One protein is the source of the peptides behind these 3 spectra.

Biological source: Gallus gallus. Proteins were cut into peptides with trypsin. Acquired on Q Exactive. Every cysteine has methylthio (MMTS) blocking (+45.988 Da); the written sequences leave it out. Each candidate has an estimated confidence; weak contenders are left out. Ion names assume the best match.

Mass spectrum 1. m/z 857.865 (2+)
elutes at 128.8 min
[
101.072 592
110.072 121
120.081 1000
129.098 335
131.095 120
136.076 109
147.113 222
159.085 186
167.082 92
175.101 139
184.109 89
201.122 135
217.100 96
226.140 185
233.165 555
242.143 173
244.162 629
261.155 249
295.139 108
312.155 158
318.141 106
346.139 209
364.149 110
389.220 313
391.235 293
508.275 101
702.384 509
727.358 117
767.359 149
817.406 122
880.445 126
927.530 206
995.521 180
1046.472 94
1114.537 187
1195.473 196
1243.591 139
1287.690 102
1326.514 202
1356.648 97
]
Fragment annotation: y1 +K (147.11); y2 +P (244.16); y3 +F (391.24); y6 +PDV (702.38); y7 +D (817.41); y9 +ND (1046.47); y10 +C (1195.47); y11 +M (1326.51); b2 +FL (261.16); b3 +Q (389.22); a2 (233.17); PDV internal (312.16); imm(F) (120.08)
Proposed peptide: FLQMCNDDPDVFPK
P(correct): 99%

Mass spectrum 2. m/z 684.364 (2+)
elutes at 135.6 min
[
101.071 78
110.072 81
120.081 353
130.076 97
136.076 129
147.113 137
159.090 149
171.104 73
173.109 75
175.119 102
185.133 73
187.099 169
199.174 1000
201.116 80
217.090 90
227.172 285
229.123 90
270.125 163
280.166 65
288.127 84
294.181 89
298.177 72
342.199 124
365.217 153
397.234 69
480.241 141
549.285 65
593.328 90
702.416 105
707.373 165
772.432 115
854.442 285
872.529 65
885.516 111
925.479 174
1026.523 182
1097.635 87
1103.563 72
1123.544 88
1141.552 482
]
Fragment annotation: y1 +K (147.11); y2 +F (294.18); y3 +A (365.22); y4 +D (480.24); y5 +L (593.33); y6 +N (707.37); y7 +F (854.44); y8 +A (925.48); y9 +T (1026.52); y10 +D (1141.55); b2 +LL (227.17); b3 +D (342.20); y10-H2O (1123.54); imm(F) (120.08)
Proposed peptide: LLDTAFNLDAFK
P(correct): 99%

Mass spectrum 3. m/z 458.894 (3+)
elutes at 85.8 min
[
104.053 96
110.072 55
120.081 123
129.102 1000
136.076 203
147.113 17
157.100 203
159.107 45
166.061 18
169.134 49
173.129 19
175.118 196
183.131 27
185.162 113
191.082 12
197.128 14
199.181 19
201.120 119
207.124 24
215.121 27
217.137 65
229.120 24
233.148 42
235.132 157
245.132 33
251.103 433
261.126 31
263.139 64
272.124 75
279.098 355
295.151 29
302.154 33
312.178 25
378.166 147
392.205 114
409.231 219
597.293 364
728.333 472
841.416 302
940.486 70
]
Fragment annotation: y1 +R (175.12); y2 +H (312.18); y3 +P (409.23); y5 +GM (597.29); y6 +M (728.33); y7 +I (841.42); y8 +V (940.49); b2 +GV (157.10); b3 +D (272.12); y2-NH3 (295.15); y3-NH3 (392.21); a2 (129.10); IM-CO internal (217.14); IM internal (245.13); DY-CO internal (251.10); YV internal (263.14); DY internal (279.10); IMG internal (302.15); VDY internal (378.17); imm(M) (104.05); imm(H) (110.07); imm(Y) (136.08)
Proposed peptide: GVDYVIMGMPHR
P(correct): 99%

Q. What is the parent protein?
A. 2-oxoglutarate dehydrogenase complex component E1 (OGDH, A0A8V0Z707).

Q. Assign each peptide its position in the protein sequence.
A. GVDYVIMGMPHR (315-326), FLQMCNDDPDVFPK (812-825), LLDTAFNLDAFK (1021-1032).

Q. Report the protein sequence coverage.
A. 38 of 1035 residues, which is 4%.